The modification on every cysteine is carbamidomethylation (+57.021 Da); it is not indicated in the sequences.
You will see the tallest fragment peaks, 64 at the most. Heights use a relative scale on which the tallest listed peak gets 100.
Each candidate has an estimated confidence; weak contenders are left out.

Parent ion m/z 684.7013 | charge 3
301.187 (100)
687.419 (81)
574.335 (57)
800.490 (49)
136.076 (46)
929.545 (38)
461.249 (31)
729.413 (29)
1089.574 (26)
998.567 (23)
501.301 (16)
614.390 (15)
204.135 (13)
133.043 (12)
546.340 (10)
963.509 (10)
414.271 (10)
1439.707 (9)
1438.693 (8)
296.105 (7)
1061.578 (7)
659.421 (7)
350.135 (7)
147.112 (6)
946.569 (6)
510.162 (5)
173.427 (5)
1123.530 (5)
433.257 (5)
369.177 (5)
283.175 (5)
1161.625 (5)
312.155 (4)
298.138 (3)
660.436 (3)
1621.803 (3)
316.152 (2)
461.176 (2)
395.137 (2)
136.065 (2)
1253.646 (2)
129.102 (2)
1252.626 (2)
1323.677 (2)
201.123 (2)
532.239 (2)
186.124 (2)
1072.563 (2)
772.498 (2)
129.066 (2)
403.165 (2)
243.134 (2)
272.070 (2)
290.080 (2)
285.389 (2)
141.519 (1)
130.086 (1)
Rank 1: (pyro)-QVIHLILECYADLSLPGK 99%
Modifications: cyclisation to pyroglutamate on the N-terminus
Elemental formula: C94H150N22O27S
Theoretical neutral mass: 2051.0761 Da
Mass error: +2.9 ppm
Bonds covered: 14 of 17
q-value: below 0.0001
Protein: Gem-associated protein 4 (GEMIN4, P57678)
Location: 478-495
Neutral mass: 2051.082 Da
Explained peaks:
129.102,y_1-H2O+
130.086,y_1-NH3+
133.043,imm. C(cam)
136.076,imm. Y
147.112,y_1+
186.124,y_2-H2O+
201.123,internal-LS
204.135,y_2+
243.134,internal-LE
272.070,internal-EC-H2O
283.175,y_3-H2O+
290.080,internal-EC
298.138,internal-DLS-H2O
301.187,y_3+
316.152,internal-DLS
350.135,internal-YAD
395.137,internal-CYA
403.165,internal-LEC
414.271,y_4+
433.257,a_4+
461.249,b_4+
501.301,y_5+
510.162,internal-CYAD
546.340,a_5+
574.335,b_5+
614.390,y_6+
659.421,a_6+
687.419,b_6+
729.413,y_7+
800.490,b_7+
929.545,b_8+
963.509,y_9+
1061.578,a_9+
1072.563,b_9-NH3+
1089.574,b_9+
1123.530,y_10+
1252.626,b_10+
1323.677,b_11+
1438.693,b_12+
1439.707,b_12+ M+1
1621.803,b_14-NH3+

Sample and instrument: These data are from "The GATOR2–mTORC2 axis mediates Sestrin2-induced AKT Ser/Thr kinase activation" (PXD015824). organism=Homo sapiens. Conditions of this sample: strain: HepG2; material: cell lysate; extract: anti-Flag pull-down; time: 24 h after adenovirus. Proteins were cut into peptides with trypsin. The measurements used Orbitrap Fusion as the mass spectrometer and HCD for fragmentation.